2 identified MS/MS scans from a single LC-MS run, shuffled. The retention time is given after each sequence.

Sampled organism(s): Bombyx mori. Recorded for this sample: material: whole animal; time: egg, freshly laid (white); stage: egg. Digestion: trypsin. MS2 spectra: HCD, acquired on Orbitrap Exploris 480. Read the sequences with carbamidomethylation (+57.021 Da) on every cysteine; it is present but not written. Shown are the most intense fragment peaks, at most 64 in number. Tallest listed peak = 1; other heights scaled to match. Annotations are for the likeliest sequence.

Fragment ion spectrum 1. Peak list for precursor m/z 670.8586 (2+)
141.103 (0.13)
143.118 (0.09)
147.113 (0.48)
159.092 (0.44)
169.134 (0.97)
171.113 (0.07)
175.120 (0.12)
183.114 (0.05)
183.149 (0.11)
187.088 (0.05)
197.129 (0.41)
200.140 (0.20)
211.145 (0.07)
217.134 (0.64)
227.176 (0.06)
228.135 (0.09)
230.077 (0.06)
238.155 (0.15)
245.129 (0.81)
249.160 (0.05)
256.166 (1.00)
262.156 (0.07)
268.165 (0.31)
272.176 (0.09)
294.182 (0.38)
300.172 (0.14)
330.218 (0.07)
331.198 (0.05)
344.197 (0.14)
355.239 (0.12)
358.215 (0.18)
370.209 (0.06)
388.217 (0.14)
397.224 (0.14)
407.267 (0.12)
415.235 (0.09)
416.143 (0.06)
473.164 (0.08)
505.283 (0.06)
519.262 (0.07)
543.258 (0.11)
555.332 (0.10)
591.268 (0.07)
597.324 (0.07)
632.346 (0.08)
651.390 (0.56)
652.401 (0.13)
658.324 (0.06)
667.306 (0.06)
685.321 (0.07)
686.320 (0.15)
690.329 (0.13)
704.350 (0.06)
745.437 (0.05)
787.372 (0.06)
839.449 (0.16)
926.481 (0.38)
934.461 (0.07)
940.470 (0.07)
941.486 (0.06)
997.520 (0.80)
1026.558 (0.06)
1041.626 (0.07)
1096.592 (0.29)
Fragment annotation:
| m/z | ion |
|---|---|
| 147.113 | y1 +K |
| 294.182 | y2 +F |
| 407.267 | y3 +I |
| 651.390 | y5 +PF |
| 839.449 | y7 +GM |
| 926.481 | y8 +S |
| 997.520 | y9 +A |
| 1096.592 | y10 +V |
| 597.324 | y11++ +P |
| 245.129 | b2 +FP |
| 344.197 | b3 +V |
| 415.235 | b4 +A |
| 690.329 | b7 +SGM |
| 397.224 | b4-H2O |
| 217.134 | a2 |
| 143.118 | int. VA-CO |
| 169.134 | int. PV-CO |
| 171.113 | int. VA |
| 197.129 | int. PV |
| 268.165 | int. PVA |
| 358.215 | int. PFI |
| 505.283 | int. PFIF |
| 543.258 | int. PVASGM |
Call: FPVASGMPFIFK
Estimated confidence: almost certain, 99%
tR = 111.4 min

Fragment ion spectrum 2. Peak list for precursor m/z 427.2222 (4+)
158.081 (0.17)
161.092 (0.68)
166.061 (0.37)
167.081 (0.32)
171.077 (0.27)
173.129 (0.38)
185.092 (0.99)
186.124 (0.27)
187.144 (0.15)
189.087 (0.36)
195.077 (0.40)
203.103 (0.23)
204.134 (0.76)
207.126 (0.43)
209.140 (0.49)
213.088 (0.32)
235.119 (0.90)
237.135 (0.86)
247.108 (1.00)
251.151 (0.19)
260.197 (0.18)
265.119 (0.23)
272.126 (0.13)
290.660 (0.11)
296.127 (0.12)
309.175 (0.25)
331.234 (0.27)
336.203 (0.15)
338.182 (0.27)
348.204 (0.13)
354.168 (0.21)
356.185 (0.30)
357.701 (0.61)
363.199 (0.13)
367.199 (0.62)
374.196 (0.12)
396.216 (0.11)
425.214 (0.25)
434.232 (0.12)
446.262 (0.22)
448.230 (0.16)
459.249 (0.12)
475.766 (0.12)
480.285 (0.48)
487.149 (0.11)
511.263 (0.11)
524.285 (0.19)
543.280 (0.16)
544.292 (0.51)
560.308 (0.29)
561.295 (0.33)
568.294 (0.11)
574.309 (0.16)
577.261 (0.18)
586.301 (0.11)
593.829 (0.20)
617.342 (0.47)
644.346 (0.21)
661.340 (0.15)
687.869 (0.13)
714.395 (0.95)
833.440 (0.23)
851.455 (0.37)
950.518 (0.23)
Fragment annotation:
| m/z | ion |
|---|---|
| 204.134 | y2 +GK |
| 367.199 | y3 +Y |
| 480.285 | y4 +L |
| 617.342 | y5 +H |
| 309.175 | y5++ |
| 714.395 | y6 +P |
| 357.701 | y6++ |
| 851.455 | y7 +H |
| 950.518 | y8 +V |
| 475.766 | y8++ |
| 544.292 | y9++ +H |
| 363.199 | y9+++ |
| 593.829 | y10++ +V |
| 644.346 | y11++ +T |
| 687.869 | y12++ +S |
| 186.124 | y2-H2O |
| 213.088 | b2-H2O |
| 661.340 | b12-H2O++ |
| 203.103 | a2 |
| 336.203 | int. VHV |
| 338.182 | int. TVH |
| 348.204 | int. PHL |
| 374.196 | int. HVH |
| 425.214 | int. STVH |
Call: ETTSTVHVHPHLYGK
Estimated confidence: almost certain, 99%
tR = 38.3 min